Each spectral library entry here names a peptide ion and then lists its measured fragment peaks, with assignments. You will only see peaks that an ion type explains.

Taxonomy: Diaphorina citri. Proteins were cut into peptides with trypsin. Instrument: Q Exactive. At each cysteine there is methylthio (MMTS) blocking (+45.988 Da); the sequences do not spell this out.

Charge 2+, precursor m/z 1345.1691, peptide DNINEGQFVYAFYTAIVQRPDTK
- mz 226.083 abund 8 = NE-H2O internal
- mz 228.133 abund 10 = NI internal
- mz 230.077 abund 40 = b2
- mz 244.092 abund 8 = NE internal
- mz 248.160 abund 36 = y2
- mz 315.167 abund 8 = a3
- mz 343.161 abund 13 = b3
- mz 429.171 abund 11 = NEGQ internal
- mz 457.205 abund 12 = b4
- mz 460.244 abund 16 = y4
- mz 462.200 abund 8 = EGQF internal
- mz 569.222 abund 13 = b5-NH3
- mz 586.242 abund 26 = b5
- mz 616.342 abund 24 = y5
- mz 643.274 abund 9 = b6
- mz 744.400 abund 24 = y6
- mz 754.297 abund 20 = b7-NH3
- mz 771.331 abund 15 = b7
- mz 843.467 abund 36 = y7
- mz 901.370 abund 15 = b8-NH3
- mz 918.392 abund 30 = b8
- mz 956.551 abund 23 = y8
- mz 1000.424 abund 18 = b9-NH3
- mz 1027.584 abund 13 = y9
- mz 1128.623 abund 38 = y10
- mz 1291.698 abund 41 = y11
- mz 1336.660 abund 25 = precursor-NH3^2
- mz 1438.773 abund 62 = y12
- mz 1509.804 abund 57 = y13
- mz 1655.824 abund 11 = y14-NH3
- mz 1672.873 abund 100 = y14
- mz 1771.924 abund 59 = y15
- mz 1919.010 abund 25 = y16
Estimated confidence: 99%

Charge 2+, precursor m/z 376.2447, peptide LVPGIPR
- mz 70.066 abund 60 = imm(P)
- mz 72.081 abund 21 = imm(V)
- mz 86.097 abund 100 = imm(L/I)
- mz 155.081 abund 10 = PG internal
- mz 175.119 abund 7 = y1
- mz 185.165 abund 40 = a2
- mz 213.160 abund 9 = b2
- mz 255.145 abund 9 = y2-NH3
- mz 270.168 abund 87 = y5^2
- mz 272.172 abund 13 = y2
- mz 442.277 abund 25 = y4
- mz 539.333 abund 21 = y5
Estimated confidence: 95%

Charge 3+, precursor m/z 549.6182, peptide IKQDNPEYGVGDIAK
- mz 129.102 abund 91 = y1-H2O
- mz 130.086 abund 21 = y1-NH3
- mz 136.076 abund 100 = imm(Y)
- mz 147.113 abund 49 = y1
- mz 201.123 abund 11 = y2-NH3
- mz 218.150 abund 22 = y2
- mz 242.186 abund 10 = b2
- mz 272.124 abund 13 = VGD internal
- mz 329.145 abund 17 = GVGD internal
- mz 331.233 abund 21 = y3
- mz 358.136 abund 12 = QDN internal
- mz 446.263 abund 8 = y4
- mz 485.273 abund 12 = b4
- mz 503.283 abund 39 = y5
- mz 524.771 abund 8 = y10^2
- mz 582.288 abund 19 = b5-NH3
- mz 599.316 abund 43 = b5
- mz 602.357 abund 12 = y6
- mz 659.371 abund 71 = y7
- mz 822.435 abund 70 = y8
- mz 825.414 abund 30 = b7
- mz 1048.521 abund 9 = y10
Estimated confidence: 99%

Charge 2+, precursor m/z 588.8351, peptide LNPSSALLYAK
- mz 84.081 abund 16 = imm(K-NH3)
- mz 86.097 abund 100 = imm(L/I)
- mz 129.102 abund 25 = y1-H2O
- mz 130.086 abund 8 = y1-NH3
- mz 136.076 abund 15 = imm(Y)
- mz 147.112 abund 12 = y1
- mz 157.097 abund 6 = PS-CO internal
- mz 185.091 abund 11 = PS internal
- mz 200.139 abund 23 = a2
- mz 211.107 abund 29 = b2-NH3
- mz 218.149 abund 9 = y2
- mz 228.134 abund 32 = b2
- mz 343.160 abund 7 = PSSA internal
- mz 381.212 abund 15 = y3
- mz 456.244 abund 9 = PSSAL internal
- mz 475.267 abund 29 = y9^2
- mz 765.452 abund 11 = y7
- mz 852.477 abund 22 = y8
- mz 949.529 abund 33 = y9
Estimated confidence: 99%

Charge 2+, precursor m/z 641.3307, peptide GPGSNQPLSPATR
- mz 101.072 abund 2 = imm(Q)
- mz 127.087 abund 16 = a2
- mz 155.081 abund 16 = b2
- mz 169.096 abund 3 = PA internal
- mz 175.119 abund 9 = y1
- mz 202.081 abund 3 = SN internal
- mz 212.103 abund 6 = b3
- mz 224.103 abund 5 = PGS-H2O internal
- mz 242.113 abund 7 = PGS internal
- mz 259.141 abund 3 = y2-NH3
- mz 271.141 abund 4 = a4
- mz 276.164 abund 4 = y2
- mz 281.124 abund 4 = b4-H2O
- mz 299.134 abund 5 = b4
- mz 356.155 abund 4 = PGSN internal
- mz 395.167 abund 3 = b5-H2O
- mz 396.152 abund 6 = b5-NH3
- mz 413.177 abund 7 = b5
- mz 426.240 abund 5 = y4-H2O
- mz 427.227 abund 3 = y4-NH3
- mz 444.255 abund 27 = y4
- mz 523.226 abund 4 = b6-H2O
- mz 524.210 abund 14 = b6-NH3
- mz 531.289 abund 12 = y5
- mz 541.234 abund 7 = b6
- mz 612.815 abund 5 = y12^2
- mz 632.330 abund 3 = precursor-H2O^2
- mz 632.824 abund 4 = precursor-NH3^2
- mz 633.320 abund 4 = precursor-NH3^2 iso1
- mz 644.372 abund 8 = y6
- mz 741.425 abund 100 = y7
- mz 852.453 abund 4 = y8-NH3
- mz 869.475 abund 11 = y8
- mz 983.521 abund 10 = y9
- mz 1127.573 abund 8 = y11
Estimated confidence: 99%